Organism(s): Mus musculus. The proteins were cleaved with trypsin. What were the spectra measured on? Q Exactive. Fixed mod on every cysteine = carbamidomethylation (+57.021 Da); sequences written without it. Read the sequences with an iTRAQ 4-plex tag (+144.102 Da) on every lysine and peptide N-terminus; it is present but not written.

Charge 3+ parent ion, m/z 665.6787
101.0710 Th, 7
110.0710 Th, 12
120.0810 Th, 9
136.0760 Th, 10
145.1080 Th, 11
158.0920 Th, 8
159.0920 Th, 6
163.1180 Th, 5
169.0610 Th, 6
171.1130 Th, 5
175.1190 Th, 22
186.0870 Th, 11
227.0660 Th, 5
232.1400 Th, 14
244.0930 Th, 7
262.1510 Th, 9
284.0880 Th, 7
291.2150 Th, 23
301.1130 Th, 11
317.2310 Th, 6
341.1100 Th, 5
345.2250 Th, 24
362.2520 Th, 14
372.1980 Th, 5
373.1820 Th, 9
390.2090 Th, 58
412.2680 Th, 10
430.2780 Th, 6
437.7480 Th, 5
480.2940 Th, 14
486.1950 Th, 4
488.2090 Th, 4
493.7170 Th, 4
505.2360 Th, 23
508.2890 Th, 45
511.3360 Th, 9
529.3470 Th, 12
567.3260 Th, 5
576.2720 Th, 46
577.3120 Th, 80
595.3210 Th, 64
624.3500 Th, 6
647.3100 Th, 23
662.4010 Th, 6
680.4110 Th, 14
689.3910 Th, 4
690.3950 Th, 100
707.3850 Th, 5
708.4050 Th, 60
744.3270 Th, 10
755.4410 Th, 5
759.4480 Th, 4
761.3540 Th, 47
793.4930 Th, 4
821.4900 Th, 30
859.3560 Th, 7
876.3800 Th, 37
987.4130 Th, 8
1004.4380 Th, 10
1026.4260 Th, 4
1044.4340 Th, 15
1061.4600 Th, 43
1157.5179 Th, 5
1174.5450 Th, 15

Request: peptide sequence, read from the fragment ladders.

Precursor record: m/z 665.6787 | charge 3+ | neutral mass 1994.014 Da.

y ions: C-terminus first, starting mass water plus a proton (19.018):
y1 175.1190: +156.1012 = R
y2 262.1510: +87.0320 = S
y3 390.2090: +128.0580 = Q
y4 505.2360: +115.0270 = D
y5 576.2720: +71.0360 = A
y6 647.3100: +71.0380 = A
y7 761.3540: +114.0440 = N
y8 876.3800: +115.0260 = D
y9 1004.4380: +128.0580 = Q
y10 1061.4600: +57.0220 = G
y11 1174.5450: +113.0850 = L/I
From the final y ion to the whole peptide (MH+): 820.48 = a stretch that the mass alone does not identify

b-ion ladder, read starting at the N-terminus, from a single proton (1.007):
b1 232.1400: +231.1327 = S with the terminal +144.10
b2 345.2250: +113.0850 = L/I
b3 508.2890: +163.0640 = Y
b4 595.3210: +87.0320 = S
b5 708.4050: +113.0840 = L/I
b6 821.4900: +113.0850 = L/I

The matching sequence is SIYSLILGQDNAADQSR, which has a calculated mass of 1994.019 Da. These steps cannot tell L from I.

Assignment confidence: very strong
Peak labels: 101.0710: Imm-Q, 136.0760: Imm-Y, 145.1080: intact tag, 158.0920: y1-NH3, 171.1130: int LG, 175.1190: y1, 186.0870: int GQ, 232.1400: b1, 244.0930: int QD, 262.1510: y2, 301.1130: int GQD, 317.2310: a2, 345.2250: b2, 372.1980: y3-H2O, 373.1820: y3-NH3, 390.2090: y3, 480.2940: a3, 488.2090: y4-NH3, 493.7170: y9-H2O²⁺, 505.2360: y4, 508.2890: b3, 567.3260: a4, 576.2720: y5, 577.3120: b4-H2O, 595.3210: b4, 647.3100: y6, 680.4110: a5, 690.3950: b5-H2O, 708.4050: b5, 744.3270: y7-NH3, 761.3540: y7, 793.4930: a6, 821.4900: b6, 859.3560: y8-NH3, 876.3800: y8, 987.4130: y9-NH3, 1004.4380: y9, 1044.4340: y10-NH3, 1061.4600: y10, 1157.5179: y11-NH3, 1174.5450: y11